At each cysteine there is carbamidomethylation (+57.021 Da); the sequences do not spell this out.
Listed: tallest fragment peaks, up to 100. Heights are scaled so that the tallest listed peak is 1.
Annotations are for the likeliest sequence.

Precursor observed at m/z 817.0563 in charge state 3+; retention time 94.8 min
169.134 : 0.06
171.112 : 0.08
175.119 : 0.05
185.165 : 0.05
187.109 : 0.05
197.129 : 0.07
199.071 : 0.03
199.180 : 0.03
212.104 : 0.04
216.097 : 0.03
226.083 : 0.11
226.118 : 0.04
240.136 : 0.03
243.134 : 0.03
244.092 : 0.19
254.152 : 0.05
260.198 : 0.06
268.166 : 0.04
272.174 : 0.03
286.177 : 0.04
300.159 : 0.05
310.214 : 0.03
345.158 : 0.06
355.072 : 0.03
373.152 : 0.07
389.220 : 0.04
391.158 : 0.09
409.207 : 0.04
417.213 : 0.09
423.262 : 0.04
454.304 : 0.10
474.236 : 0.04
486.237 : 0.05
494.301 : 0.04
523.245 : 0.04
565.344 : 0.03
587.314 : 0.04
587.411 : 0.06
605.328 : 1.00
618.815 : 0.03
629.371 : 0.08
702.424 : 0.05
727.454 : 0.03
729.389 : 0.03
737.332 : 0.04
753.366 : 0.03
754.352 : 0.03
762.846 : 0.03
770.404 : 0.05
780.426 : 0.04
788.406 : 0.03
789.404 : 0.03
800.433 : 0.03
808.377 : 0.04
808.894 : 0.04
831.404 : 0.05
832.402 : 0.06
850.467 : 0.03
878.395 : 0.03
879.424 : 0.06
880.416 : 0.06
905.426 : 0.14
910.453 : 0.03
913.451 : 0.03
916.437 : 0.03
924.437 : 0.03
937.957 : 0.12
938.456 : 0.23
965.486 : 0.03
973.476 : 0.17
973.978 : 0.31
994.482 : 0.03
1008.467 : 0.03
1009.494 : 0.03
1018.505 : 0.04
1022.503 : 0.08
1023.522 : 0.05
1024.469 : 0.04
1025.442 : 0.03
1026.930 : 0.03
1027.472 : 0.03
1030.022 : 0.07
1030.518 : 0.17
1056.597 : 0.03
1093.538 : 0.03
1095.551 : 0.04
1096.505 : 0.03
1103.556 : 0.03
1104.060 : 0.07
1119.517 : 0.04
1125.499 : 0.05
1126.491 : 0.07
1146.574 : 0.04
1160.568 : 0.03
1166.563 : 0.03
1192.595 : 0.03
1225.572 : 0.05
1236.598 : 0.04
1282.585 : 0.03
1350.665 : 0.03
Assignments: y19²⁺ isotope (973.98) | y18²⁺ isotope (938.46) | b2 (244.09) | y19²⁺ (973.48) | y20²⁺ isotope (1030.52) | y18²⁺ (937.96) | b2-H2O (226.08) | b3 (391.16) | y10 (1022.50) | b3-H2O (373.15) | y21²⁺ isotope (1104.06) | y20²⁺ (1030.02) | y2 (260.20) | b11-NH3 (1225.57) | b4-H2O (486.24) | b7-H2O (770.40) | y16²⁺ (831.40) | internal-FLAG (389.22) | y4 (494.30) | y9-H2O²⁺ (474.24) | y3 (423.26) | y9 (965.49) | a2 (216.10) | b10-H2O (1093.54) | y21²⁺ (1103.56) | b7 (788.41) | y8 (850.47) | y22²⁺ (1160.57) | b12-NH3 (1282.59) | y5 (565.34)
Candidate: ENFLAGRPPEMGQGDADVAAYLK
Est. probability: 0.90
PTMs: none | Chemical formula: C107H165N29O35S | Calculated monoisotopic mass: 2448.1744 Da | Error: -11.1 ppm | Cleavages seen: 13 of 22 | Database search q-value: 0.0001 | Residues whose order the peaks leave open: G6-R7, P8-Q13, A16-V18, L22-K23

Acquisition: Organism: Cricetulus griseus. Conditions of this sample: strain: CHO-K1 (monoclonal antibody producing); material: cells; medium: SFM-II; treatment: 37 °C (no shift). The enzyme used for digestion was trypsin. Recorded with HCD fragmentation (instrument: Orbitrap Eclipse).